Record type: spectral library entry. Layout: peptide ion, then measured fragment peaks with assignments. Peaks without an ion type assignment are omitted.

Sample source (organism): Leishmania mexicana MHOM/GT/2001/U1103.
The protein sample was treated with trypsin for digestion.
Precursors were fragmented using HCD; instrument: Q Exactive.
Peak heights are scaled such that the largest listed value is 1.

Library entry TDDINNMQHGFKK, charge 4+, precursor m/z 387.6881
189.087 [0.18] a2, 199.071 [0.10] b2-H2O, 217.081 [0.44] b2,
257.197 [0.03] y2-H2O, 275.208 [0.22] y2, 314.098 [0.17] b3-H2O,
323.145 [0.02] int(QHG), 332.108 [1.00] b3, 342.156 [0.09] int(HGF),
364.199 [0.08] y6-NH3^2, 397.167 [0.04] int(MQH), 422.276 [0.04] y3,
438.231 [0.03] y7^2, 470.250 [0.11] int(HGFK), 479.297 [0.23] y4,
616.356 [0.22] y5, 727.393 [0.09] y6-NH3
Certainty: very strong

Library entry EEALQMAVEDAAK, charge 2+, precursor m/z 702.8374
185.129 [0.18] int(AL), 200.139 [0.12] y2-H2O, 201.087 [0.16] int(EA),
201.123 [0.11] y2-NH3, 203.085 [0.13] int(MA), 218.150 [0.31] y2,
227.066 [0.05] int(ED-H2O), 229.119 [0.11] int(VE), 231.097 [0.70] a2,
241.081 [0.64] b2-H2O, 242.149 [0.33] int(LQ), 245.077 [0.05] int(ED),
258.108 [0.15] int(DAA), 259.092 [1.00] b2, 260.105 [0.15] int(QM),
289.187 [0.46] y3, 302.153 [0.05] int(MAV), 312.119 [0.85] b3-H2O,
313.188 [0.21] int(ALQ), 316.114 [0.15] int(EDA), 330.129 [0.76] b3,
331.142 [0.28] int(QMA), 344.144 [0.19] int(VED), 373.191 [0.05] int(LQM),
387.152 [0.19] int(EDAA), 404.214 [0.58] y4, 415.183 [0.18] int(AVED),
425.203 [0.23] b4-H2O, 444.225 [0.13] int(ALQM), 472.730 [0.05] y9-H2O^2,
515.243 [0.21] y5-H2O, 533.255 [0.72] y5, 632.324 [0.59] y6,
684.308 [0.04] b6-H2O, 834.404 [0.89] y8, 944.446 [0.17] y9-H2O,
945.434 [0.64] y9-NH3, 962.460 [0.39] y9, 1075.539 [0.20] y10,
1128.578 [0.16] y11-H2O, 1146.571 [0.13] y11
Certainty: very strong

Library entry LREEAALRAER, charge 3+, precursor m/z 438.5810
185.129 [0.05] int(AL), 201.087 [0.05] int(EA), 253.166 [0.80] b2-NH3,
264.643 [0.06] b4^2, 270.191 [0.21] b2, 300.163 [0.06] b5^2,
304.162 [0.12] y2, 330.132 [0.05] int(EEA), 357.184 [0.07] y3-H2O,
375.199 [0.92] y3, 393.734 [0.53] y7^2, 399.239 [0.08] b3,
400.886 [0.07] y10^3, 432.904 [0.08] precursor-NH3^3, 449.734 [0.07] y8-NH3^2,
458.255 [0.32] y8^2, 470.274 [0.28] b8^2, 500.286 [0.38] a4,
513.771 [0.25] y9-H2O^2, 514.271 [0.83] y4-NH3, 522.775 [0.80] y9^2,
528.277 [0.99] b4, 570.311 [0.12] b10^2, 592.311 [0.49] y10-NH3^2,
599.313 [0.78] b5, 627.356 [0.72] y5-NH3, 642.361 [0.46] a6,
670.354 [1.00] b6, 698.391 [0.33] y6-NH3, 769.431 [0.12] y7-NH3,
783.434 [0.07] b7
Certainty: very strong

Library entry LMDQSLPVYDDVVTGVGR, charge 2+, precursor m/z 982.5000
197.129 [0.06] int(PV), 198.088 [0.02] int(QS-H2O), 201.125 [0.02] int(SL),
211.144 [0.01] int(LP), 216.098 [0.02] int(QS), 217.137 [0.08] a2,
232.140 [0.03] y2, 244.093 [0.09] int(DQ), 245.131 [0.06] b2,
247.076 [0.02] int(MD), 311.171 [0.02] int(QSL-H2O), 313.113 [0.10] int(DQS-H2O),
329.184 [0.02] int(QSL), 331.125 [0.06] int(DQS), 360.158 [0.07] b3,
375.134 [0.05] int(MDQ), 489.278 [0.08] y5, 557.237 [0.03] b5-H2O,
575.248 [0.02] b5, 588.349 [0.05] y6, 590.247 [0.05] int(PVYDD),
687.415 [0.20] y7, 689.311 [0.05] int(PVYDDV), 802.438 [0.19] y8,
917.475 [0.08] y9, 1080.532 [0.14] y10, 1179.597 [0.03] y11,
1259.629 [0.03] y12-NH3, 1276.652 [1.00] y12, 1476.772 [0.07] y14
Certainty: strong

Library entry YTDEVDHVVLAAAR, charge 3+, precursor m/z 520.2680
229.130 [0.11] y2-NH3, 237.121 [0.31] a2, 246.156 [0.10] y2,
317.193 [0.06] y3, 388.231 [0.21] y4, 501.312 [0.38] y5,
600.385 [1.00] y6, 699.453 [0.46] y7, 836.513 [0.21] y8,
951.536 [0.22] y9
Certainty: very strong

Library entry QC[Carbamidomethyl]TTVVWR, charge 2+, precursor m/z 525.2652
271.086 [0.20] b2-H2O, 272.070 [0.23] b2-NH3, 284.161 [0.11] int(TTV-H2O),
289.095 [0.07] b2, 302.171 [0.08] int(TTV), 344.172 [0.42] y2-NH3,
361.198 [0.43] y2, 401.238 [0.07] int(TTVV), 443.239 [0.13] y3-NH3,
460.267 [0.79] y3, 473.181 [0.07] b4-H2O, 516.256 [0.24] precursor-H2O^2,
559.334 [0.65] y4, 642.370 [0.03] y5-H2O, 660.381 [0.67] y5,
671.309 [0.12] b6-H2O, 743.414 [0.06] y6-H2O, 761.434 [1.00] y6,
921.461 [0.22] y7
Certainty: very strong